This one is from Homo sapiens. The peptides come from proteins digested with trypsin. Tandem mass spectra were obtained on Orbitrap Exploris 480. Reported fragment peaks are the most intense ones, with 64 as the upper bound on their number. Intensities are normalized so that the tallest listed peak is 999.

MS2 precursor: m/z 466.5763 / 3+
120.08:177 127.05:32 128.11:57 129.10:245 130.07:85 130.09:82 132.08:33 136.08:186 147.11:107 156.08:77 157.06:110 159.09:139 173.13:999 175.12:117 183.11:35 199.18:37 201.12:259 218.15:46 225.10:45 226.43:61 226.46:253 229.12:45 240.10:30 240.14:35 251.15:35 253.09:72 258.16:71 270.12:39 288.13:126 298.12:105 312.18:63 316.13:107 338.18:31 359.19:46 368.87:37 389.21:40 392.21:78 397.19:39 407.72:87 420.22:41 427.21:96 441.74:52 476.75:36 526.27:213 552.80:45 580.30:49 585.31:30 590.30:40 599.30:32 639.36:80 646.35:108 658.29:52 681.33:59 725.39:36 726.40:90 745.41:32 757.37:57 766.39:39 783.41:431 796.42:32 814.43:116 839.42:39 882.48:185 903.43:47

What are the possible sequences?
TVEWVGSLVDRH - very high, 99%

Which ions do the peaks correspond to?
156.08 is y1 | 159.09 is imm(W) | 173.13 is a2 | 183.11 is b2-18 | 201.12 is b2 | 229.12 is VE internal | 288.13 is EW-28 internal | 298.12 is EW-18 internal | 312.18 is y2 | 316.13 is EW internal | 392.21 is y7^2 | 427.21 is y3 | 441.74 is y8^2 | 526.27 is y4 | 590.30 is y10-18^2 | 599.30 is y10^2 | 639.36 is y5 | 726.40 is y6 | 766.39 is y7-17 | 783.41 is y7 | 882.48 is y8

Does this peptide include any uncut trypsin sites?
Yes, 1; the enzyme did not cut after R11.